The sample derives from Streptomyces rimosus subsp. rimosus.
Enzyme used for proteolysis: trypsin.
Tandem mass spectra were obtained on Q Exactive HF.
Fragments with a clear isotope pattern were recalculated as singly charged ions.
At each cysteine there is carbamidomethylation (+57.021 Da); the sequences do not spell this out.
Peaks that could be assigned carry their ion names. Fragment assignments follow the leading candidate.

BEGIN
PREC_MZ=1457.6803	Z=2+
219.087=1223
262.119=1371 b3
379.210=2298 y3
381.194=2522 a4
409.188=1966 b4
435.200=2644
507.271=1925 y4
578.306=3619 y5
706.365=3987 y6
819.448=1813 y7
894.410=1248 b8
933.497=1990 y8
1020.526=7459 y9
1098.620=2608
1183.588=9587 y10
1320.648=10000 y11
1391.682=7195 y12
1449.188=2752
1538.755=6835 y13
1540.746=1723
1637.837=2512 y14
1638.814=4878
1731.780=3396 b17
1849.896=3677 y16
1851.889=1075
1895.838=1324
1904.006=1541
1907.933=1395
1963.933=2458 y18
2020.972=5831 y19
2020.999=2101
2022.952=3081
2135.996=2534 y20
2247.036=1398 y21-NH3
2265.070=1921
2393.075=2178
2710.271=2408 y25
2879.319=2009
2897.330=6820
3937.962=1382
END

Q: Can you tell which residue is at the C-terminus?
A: Arginine, written R.

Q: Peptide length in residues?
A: The peptide is 27 residues long.

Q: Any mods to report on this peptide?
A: No.

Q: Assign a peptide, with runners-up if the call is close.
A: GFGFIEQDGGGPDVFAHYSNIQAQGFR
Conf.: 99%
Alternative assignments: nothing close

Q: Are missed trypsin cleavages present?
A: It has none.